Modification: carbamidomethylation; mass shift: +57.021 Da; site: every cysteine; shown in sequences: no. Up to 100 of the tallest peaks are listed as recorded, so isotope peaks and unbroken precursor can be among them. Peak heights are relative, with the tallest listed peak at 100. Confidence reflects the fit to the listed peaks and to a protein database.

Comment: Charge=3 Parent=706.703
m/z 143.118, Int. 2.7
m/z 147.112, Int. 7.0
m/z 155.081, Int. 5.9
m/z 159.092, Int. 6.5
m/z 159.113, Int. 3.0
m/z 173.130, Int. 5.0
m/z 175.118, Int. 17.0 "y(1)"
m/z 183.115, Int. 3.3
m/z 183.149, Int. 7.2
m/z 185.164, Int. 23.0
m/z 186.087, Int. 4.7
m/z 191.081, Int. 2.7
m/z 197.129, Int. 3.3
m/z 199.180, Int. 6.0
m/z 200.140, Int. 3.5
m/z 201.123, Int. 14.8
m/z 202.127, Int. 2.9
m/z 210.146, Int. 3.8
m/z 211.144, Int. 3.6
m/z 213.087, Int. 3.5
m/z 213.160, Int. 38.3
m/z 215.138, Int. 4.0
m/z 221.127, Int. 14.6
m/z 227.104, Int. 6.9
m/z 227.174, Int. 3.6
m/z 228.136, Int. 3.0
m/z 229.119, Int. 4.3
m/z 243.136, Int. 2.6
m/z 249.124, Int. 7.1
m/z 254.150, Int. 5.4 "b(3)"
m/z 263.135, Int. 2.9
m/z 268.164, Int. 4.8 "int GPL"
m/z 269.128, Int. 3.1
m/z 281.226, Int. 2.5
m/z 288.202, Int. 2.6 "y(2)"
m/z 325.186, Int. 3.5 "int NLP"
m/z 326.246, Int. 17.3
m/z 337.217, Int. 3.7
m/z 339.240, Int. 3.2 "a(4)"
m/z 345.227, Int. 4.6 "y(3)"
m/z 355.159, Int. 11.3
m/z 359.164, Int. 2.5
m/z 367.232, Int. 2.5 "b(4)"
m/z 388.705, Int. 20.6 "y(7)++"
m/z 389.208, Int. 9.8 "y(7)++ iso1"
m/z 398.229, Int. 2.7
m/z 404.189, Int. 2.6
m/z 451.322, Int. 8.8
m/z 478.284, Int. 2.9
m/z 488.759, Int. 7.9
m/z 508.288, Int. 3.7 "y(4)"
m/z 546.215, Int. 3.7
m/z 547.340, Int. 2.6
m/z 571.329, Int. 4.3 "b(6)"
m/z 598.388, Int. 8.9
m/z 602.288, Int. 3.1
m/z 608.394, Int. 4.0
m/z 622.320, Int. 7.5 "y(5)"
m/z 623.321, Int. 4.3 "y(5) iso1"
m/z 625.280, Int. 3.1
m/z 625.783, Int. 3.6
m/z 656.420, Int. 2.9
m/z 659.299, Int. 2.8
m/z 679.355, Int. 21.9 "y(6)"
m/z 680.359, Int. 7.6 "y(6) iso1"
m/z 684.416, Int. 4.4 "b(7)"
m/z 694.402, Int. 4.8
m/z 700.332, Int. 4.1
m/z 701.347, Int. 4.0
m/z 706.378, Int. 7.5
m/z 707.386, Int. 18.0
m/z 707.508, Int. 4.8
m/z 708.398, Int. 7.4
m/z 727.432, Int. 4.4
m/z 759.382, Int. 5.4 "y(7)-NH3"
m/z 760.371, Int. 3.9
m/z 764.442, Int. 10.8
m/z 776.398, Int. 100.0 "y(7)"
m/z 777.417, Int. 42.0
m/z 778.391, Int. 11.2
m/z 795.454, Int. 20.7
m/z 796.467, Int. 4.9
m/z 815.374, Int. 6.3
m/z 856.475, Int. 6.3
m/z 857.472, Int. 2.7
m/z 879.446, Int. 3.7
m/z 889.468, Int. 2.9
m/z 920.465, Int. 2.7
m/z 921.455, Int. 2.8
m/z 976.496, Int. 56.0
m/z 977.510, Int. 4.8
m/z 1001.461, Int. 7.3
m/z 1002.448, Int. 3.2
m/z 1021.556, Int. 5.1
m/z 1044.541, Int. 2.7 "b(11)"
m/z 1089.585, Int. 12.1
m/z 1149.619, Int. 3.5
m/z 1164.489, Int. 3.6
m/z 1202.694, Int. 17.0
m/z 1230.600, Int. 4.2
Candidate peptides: {"VGPLGFLSTGDANLPGNYGLR": 0.99}
Modified residues: none | Explained intensity: 28% | Cleavages seen: 12 of 20 | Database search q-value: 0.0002 | Protein: Bile salt-activated lipase (CEL, P19835) | Order not fixed by the main ion series: V1-P3, G5-F6, S8-D11, A12-L14

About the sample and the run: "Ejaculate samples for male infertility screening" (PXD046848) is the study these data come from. The sample comes from Homo sapiens. Recorded for this sample: material: seminal plasma; clinical group: healthy normozoospermic fertile. Proteins were subjected to digestion with trypsin. Spectrometer: Q Exactive HF.